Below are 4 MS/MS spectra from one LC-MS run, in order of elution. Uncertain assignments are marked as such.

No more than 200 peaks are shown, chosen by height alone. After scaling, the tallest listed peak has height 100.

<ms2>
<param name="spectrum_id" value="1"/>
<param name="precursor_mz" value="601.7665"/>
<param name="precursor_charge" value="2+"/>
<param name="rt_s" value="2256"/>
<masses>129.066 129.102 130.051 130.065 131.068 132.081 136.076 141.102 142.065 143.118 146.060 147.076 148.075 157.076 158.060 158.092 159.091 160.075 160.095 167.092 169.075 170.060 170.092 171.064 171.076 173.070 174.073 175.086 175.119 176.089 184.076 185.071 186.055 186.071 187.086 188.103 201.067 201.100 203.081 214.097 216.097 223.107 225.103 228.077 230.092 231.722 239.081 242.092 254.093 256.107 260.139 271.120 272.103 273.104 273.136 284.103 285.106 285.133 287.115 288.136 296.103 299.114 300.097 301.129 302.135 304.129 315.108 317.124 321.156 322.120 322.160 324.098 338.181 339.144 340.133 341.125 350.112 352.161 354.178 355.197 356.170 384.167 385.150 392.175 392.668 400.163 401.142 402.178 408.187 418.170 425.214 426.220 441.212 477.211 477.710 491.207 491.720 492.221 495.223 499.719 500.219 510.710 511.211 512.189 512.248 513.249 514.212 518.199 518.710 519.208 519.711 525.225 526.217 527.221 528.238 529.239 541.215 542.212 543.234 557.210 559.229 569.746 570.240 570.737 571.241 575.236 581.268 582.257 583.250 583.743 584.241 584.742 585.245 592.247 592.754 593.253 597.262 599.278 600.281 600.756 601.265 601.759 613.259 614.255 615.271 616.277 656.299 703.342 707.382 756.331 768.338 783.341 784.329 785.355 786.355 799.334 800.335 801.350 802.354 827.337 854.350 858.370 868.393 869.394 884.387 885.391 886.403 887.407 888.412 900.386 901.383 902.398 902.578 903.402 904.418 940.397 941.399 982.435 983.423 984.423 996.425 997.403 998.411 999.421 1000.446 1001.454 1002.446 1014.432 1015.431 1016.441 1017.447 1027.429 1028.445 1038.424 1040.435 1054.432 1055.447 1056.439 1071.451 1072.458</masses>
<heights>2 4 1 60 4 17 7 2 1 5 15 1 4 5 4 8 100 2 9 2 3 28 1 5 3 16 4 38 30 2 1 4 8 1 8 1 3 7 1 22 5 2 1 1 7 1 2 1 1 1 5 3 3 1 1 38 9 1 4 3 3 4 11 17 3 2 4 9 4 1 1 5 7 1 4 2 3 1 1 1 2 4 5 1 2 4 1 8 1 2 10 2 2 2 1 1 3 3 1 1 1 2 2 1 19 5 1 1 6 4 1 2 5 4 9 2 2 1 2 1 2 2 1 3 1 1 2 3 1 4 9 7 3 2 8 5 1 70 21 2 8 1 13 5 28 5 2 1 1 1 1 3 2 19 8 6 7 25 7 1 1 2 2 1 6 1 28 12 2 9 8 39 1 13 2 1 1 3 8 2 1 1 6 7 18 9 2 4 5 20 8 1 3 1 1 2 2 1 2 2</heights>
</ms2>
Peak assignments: y1 at 175.119; y2 at 338.181; y3 at 425.214; y4 at 512.248; y5 at 599.278; y6 at 801.350; y7 at 902.398; y8 at 1016.441; b2 at 301.129; b3 at 402.178; y1-NH3 at 158.092; y2-NH3 at 321.156; y3-NH3 at 408.187; y4-NH3 at 495.223; y5-H2O at 581.268; y5-NH3 at 582.257; y6-H2O at 783.341; y6-NH3 at 784.329; y6-H2O(2+) at 392.175; y6-NH3(2+) at 392.668; y7-H2O at 884.387; y8-NH3 at 999.421; y8-H2O(2+) at 499.719; b2-NH3 at 284.103; b3-H2O at 384.167; b3-NH3 at 385.150; a2 at 273.136; precursor-H2O(2+) at 592.754; internal NT-CO at 188.103; internal NT at 216.097; internal TW(+15.99) at 304.129; internal NTW(+15.99)-H2O at 400.163; internal NTW(+15.99) at 418.170; Y immonium at 136.076; W immonium at 159.091; W immonium+i at 160.095; b2-NH3+i at 285.106; b2+i at 302.135; y2-NH3+i at 322.160; y3+i at 426.220; y8-H2O(2+)+i at 500.219; y4+i at 513.249; precursor-H2O(2+)+i at 593.253; y5+i at 600.281; y6+i at 802.354; y7-H2O+i at 885.391; y7+i at 903.402; y8+i at 1017.447
Putative IDs:
* WNTW(+15.99)SSSYR: 0.75
Observed mass: 1201.518 Da

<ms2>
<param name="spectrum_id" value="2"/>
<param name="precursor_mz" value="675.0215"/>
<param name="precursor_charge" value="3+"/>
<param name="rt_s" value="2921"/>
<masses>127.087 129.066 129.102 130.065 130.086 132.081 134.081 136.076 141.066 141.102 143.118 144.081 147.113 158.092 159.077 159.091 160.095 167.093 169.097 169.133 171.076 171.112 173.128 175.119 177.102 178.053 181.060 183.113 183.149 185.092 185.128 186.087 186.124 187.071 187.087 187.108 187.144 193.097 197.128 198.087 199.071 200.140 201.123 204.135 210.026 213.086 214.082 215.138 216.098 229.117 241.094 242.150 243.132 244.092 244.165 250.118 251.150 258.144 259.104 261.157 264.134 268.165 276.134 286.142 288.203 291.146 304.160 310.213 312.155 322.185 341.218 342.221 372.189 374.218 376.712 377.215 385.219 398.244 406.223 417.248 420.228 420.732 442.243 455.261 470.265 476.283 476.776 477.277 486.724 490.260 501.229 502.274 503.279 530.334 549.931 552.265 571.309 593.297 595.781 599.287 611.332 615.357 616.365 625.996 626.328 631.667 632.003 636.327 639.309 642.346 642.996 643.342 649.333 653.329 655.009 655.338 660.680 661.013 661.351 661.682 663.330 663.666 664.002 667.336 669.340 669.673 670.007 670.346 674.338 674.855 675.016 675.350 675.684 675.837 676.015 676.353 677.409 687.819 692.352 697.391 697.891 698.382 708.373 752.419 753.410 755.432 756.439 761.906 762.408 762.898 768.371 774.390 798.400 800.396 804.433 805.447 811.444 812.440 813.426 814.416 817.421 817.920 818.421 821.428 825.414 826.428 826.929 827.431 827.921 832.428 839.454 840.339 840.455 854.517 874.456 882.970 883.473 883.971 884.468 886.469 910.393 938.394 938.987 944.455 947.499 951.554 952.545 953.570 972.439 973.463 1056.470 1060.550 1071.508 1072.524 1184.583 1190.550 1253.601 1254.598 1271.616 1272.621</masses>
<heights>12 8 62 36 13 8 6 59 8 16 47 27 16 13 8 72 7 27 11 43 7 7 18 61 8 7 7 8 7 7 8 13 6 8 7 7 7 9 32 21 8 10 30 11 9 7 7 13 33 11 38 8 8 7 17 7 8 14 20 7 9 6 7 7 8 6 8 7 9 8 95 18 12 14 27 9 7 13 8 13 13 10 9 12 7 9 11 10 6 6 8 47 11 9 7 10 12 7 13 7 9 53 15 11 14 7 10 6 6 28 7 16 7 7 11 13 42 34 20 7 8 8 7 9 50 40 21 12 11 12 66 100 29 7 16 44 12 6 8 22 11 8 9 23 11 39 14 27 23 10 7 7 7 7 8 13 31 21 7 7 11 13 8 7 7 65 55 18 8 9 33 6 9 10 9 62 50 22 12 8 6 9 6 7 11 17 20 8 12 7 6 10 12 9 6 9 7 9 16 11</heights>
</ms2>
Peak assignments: y1 at 175.119; y3 at 374.218; y4 at 502.274; y5 at 615.357; y6 at 752.419; y6(2+) at 376.712; y7 at 839.454; y7(2+) at 420.228; y8 at 952.545; y8(2+) at 476.776; y12(2+) at 697.391; y13(2+) at 761.906; y14(2+) at 826.428; y15(2+) at 882.970; y16(3+) at 631.667; b2 at 259.104; b3 at 372.189; b4 at 501.229; b8 at 972.439; b8(2+) at 486.724; b9 at 1071.508; b10 at 1184.583; b11 at 1271.616; b14(2+) at 825.414; y1-NH3 at 158.092; y4-NH3(2+) at 243.132; y7-H2O at 821.428; y14-H2O(2+) at 817.421; y14-NH3(2+) at 817.920; y15-NH3(2+) at 874.456; b2-H2O at 241.094; b11-H2O at 1253.601; b11-NH3 at 1254.598; precursor-NH3(3+) at 669.340; precursor(3+) at 675.016; internal REV at 385.219; internal GREV at 442.243; y6(2+)+i at 377.215; y7(2+)+i at 420.732; y8(2+)+i at 477.277; y4+i at 503.279; y5+i at 616.365; y16(3+)+i at 632.003; precursor-NH3(3+)+i at 669.673; precursor-NH3(3+)+2i at 670.007; precursor-NH3(3+)+3i at 670.346; precursor(3+)+i at 675.350; precursor(3+)+2i at 675.684; precursor(3+)+3i at 676.015; y12(2+)+i at 697.891; y13(2+)+i at 762.408; y14-NH3(2+)+i at 818.421; y14(2+)+i at 826.929; y14(2+)+2i at 827.431; y7+i at 840.455; y15(2+)+i at 883.473; y15(2+)+2i at 883.971; y15(2+)+3i at 884.468; b11+i at 1272.621
Putative IDs:
* (+43.01)-SQLEEGREVLSHLQAQR: 0.90
Calculated mass: 2022.0243 Da
From protein: Filensin (BFSP1, Q12934)
Observed mass: 2022.043 Da

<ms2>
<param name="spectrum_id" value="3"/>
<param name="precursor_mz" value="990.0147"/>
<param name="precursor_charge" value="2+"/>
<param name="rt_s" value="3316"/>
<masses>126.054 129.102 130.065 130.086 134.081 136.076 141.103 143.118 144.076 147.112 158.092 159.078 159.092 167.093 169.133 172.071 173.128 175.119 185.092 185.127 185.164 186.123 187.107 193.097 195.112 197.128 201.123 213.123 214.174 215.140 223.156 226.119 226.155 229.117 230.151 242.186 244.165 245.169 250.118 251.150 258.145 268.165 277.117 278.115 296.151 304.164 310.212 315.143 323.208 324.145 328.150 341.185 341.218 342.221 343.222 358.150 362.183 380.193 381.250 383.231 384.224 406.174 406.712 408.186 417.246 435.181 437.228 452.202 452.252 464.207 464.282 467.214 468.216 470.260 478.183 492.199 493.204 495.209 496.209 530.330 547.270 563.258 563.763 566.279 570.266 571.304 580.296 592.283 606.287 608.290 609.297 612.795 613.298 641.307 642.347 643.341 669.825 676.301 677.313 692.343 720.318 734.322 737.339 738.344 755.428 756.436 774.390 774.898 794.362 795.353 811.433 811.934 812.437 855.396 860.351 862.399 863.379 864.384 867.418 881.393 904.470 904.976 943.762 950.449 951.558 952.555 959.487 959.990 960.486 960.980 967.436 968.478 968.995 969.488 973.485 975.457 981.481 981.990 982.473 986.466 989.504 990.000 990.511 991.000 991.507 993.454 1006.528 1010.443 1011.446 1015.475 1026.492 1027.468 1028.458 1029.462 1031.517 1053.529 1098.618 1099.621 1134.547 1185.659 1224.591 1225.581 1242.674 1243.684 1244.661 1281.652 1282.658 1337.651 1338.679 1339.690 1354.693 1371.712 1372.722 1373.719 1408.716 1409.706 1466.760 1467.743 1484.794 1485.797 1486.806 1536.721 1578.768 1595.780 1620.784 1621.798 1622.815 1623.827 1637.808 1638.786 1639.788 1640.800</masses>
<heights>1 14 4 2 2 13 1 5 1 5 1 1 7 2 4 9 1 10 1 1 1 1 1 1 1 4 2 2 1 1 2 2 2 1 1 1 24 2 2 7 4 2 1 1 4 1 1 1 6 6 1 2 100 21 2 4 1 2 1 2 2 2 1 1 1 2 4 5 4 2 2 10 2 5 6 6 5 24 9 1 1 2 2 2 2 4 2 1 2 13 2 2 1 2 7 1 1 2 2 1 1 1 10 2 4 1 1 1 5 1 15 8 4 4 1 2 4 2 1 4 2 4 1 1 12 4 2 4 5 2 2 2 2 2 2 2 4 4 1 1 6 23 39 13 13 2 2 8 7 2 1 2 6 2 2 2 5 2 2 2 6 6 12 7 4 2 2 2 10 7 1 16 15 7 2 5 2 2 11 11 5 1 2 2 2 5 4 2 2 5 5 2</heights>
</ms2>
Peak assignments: y1 at 147.112; y2 at 244.165; y3 at 341.218; y4 at 470.260; y5 at 571.304; y6 at 642.347; y7 at 755.428; y9 at 951.558; y10 at 1098.618; y11 at 1185.659; y12 at 1242.674; y13 at 1371.712; y14 at 1484.794; y15(2+) at 811.433; y16(2+) at 904.470; b1 at 172.071; b2 at 358.150; b3 at 495.209; b4 at 608.290; b5 at 737.339; b6 at 794.362; b7 at 881.393; b8 at 1028.458; b9(2+) at 563.258; b10 at 1224.591; b10(2+) at 612.795; b11 at 1337.651; b12 at 1408.716; b14 at 1638.786; y1-H2O at 129.102; y1-NH3 at 130.086; y2-H2O at 226.155; y3-H2O at 323.208; y4-H2O at 452.252; y13-NH3 at 1354.693; b3-NH3 at 478.183; b5-NH3 at 720.318; b7-H2O at 863.379; b8-H2O at 1010.443; b14-H2O at 1620.784; a1 at 144.076; a3 at 467.214; a4 at 580.296; precursor-NH3(2+) at 981.481; precursor(2+) at 990.000; internal PV-CO at 169.133; internal LA at 185.127; internal PP at 195.112; internal PV at 197.128; internal HL-CO at 223.156; internal HL at 251.150; internal WH-CO at 296.151; internal PVL at 310.212; internal WH at 324.145; internal TEP at 328.150; internal HLE-H2O at 362.183; internal HLE at 380.193; internal PVLA at 381.250; internal WHL at 437.228; W immonium at 159.092; y2+i at 245.169; y3+i at 342.221; y3+2i at 343.222; a3+i at 468.216; b3+i at 496.209; b9(2+)+i at 563.763; b4+i at 609.297; b10(2+)+i at 613.298; b5+i at 738.344; y7+i at 756.436; y15(2+)+i at 811.934; y15(2+)+2i at 812.437; b7-H2O+i at 864.384; y16(2+)+i at 904.976; y9+i at 952.555; precursor-NH3(2+)+i at 981.990; b8-H2O+i at 1011.446; b8+i at 1029.462; y10+i at 1099.621; y12+i at 1243.684; y13+i at 1372.722; y13+2i at 1373.719; y14+i at 1485.797; y14+2i at 1486.806; b14+i at 1639.788; b14+2i at 1640.800
Putative IDs:
* (+43.01)-QWHLEGSFPVLATEPPK: 0.90
Calculated mass: 1977.9949 Da
From protein: Beta-crystallin B1 (CRYBB1, P53674)
Observed mass: 1978.015 Da

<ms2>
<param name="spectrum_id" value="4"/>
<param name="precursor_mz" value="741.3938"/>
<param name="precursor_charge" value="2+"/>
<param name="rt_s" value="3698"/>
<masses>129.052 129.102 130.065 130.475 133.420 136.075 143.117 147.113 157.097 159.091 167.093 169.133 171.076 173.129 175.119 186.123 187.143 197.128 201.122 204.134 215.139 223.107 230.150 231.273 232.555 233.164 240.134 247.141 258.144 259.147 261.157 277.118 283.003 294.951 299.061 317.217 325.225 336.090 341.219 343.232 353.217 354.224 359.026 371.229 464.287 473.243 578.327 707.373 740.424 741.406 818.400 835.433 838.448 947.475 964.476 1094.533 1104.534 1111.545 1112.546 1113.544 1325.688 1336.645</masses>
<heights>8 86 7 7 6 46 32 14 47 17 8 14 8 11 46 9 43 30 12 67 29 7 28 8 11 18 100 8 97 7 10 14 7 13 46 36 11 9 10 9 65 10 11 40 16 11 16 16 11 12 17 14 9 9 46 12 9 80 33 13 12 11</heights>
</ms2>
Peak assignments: y1 at 147.113; y2 at 204.134; y3 at 317.217; y4 at 464.287; y5 at 578.327; y6 at 707.373; y7 at 835.433; y8 at 964.476; y9 at 1111.545; b1 at 157.097; b2 at 258.144; b3 at 371.229; y2-H2O at 186.123; y7-NH3 at 818.400; b2-H2O at 240.134; b3-H2O at 353.217; a1 at 129.102; a2 at 230.150; a3 at 343.232; internal TI-CO at 187.143; internal TI-H2O at 197.128; internal TI at 215.139; internal FE at 277.118; b2+i at 259.147; b3-H2O+i at 354.224; y9+i at 1112.546; y9+2i at 1113.544
Putative IDs:
* (+43.01)-LTIFEQENFLGK: 0.90
Calculated mass: 1480.7562 Da
From protein: Beta-crystallin A4 (CRYBA4, P53673)
Observed mass: 1480.773 Da

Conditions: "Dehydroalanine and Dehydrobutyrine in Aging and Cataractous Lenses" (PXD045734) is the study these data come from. The sample derives from Homo sapiens. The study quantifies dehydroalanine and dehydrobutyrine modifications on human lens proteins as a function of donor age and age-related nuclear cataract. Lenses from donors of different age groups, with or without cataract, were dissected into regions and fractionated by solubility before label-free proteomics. Conditions of this sample: material: lens fiber cells; extract: urea-insoluble fraction; lens region: inner nucleus. Cleavage enzyme: trypsin. Spectra were recorded on Q Exactive using HCD fragmentation.